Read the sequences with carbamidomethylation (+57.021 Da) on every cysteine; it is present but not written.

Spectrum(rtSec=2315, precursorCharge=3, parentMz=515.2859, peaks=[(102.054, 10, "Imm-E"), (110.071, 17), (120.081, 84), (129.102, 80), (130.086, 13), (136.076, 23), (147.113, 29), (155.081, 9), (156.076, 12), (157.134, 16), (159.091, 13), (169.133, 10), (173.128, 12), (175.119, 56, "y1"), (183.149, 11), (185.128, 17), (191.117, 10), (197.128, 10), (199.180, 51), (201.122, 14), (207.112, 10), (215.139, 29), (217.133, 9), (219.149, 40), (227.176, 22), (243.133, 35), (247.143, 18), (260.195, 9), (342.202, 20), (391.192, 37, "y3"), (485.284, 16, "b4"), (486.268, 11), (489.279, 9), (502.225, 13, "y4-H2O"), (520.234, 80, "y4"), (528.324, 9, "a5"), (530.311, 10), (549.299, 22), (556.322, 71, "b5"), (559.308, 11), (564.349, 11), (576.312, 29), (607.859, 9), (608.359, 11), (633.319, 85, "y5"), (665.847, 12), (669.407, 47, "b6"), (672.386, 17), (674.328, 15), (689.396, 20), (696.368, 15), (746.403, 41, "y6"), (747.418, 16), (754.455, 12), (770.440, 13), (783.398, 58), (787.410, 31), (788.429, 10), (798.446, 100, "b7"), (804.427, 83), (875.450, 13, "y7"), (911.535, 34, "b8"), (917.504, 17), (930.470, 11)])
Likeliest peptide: RQTVALELLESER
Match probability: 99%
PTMs: none | Calculated monoisotopic mass: 1542.8366 Da | Mass error: -0.5 ppm | Matched intensity: 36% | Observed mass: 1542.836 Da | Stretches of unproven order: R1-V4, S11-E12

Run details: Sample details: run type: standard. The fragments were produced by HCD. Sample: chemically synthesised peptides.